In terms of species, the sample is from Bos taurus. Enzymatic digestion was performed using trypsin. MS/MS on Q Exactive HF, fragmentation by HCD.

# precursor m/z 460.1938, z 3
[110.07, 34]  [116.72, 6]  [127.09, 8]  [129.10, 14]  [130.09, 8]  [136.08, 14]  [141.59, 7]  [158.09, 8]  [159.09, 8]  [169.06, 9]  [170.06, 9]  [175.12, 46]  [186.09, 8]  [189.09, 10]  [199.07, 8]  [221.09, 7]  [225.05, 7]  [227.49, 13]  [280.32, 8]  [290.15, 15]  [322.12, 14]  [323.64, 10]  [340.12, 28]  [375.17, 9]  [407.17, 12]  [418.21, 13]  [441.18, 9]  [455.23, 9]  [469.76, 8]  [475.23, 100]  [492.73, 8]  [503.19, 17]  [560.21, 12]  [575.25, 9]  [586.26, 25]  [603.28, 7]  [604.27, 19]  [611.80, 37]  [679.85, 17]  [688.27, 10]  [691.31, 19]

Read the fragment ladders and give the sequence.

Charge 3+ and m/z 460.1938 put the neutral mass of the precursor at 1377.560 Da.

y series (read from the C-terminus; start 19.018, water plus a proton):
y1 175.12: +156.10 = R
y2 290.15: +115.03 = D
y3 418.21: +128.06 = Q
y4 475.23: +57.02 = G
y5 604.27: +129.04 = E
y6 691.31: +87.04 = S
Between the last y ion and the whole peptide (MH+): 687.26 = an unresolved gap

b ions: N-terminus first, starting mass one proton (1.007):
b? 340.12: +339.11 = an unresolved gap
b? 503.19: +163.07 = Y
b? 560.21: +57.02 = G
b? 688.27: +128.06 = Q

These steps get as far as <339.11>YGQSEGQDR, leaving the gaps open.

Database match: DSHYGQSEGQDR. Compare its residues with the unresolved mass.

The gap of 339.11 is DSH, calculated 339.118.
Its calculated mass is 1377.555 Da, and the precursor gives 1377.560.

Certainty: 99%
Ion assignments:
mz,ion
110.07,imm(H)
136.08,imm(Y)
158.09,y1-17
175.12,y1
186.09,int(GQ)
290.15,y2
322.12,b3-18
340.12,b3
418.21,y3
475.23,y4
503.19,b4
560.21,b5
586.26,y5-18
604.27,y5
688.27,b6
691.31,y6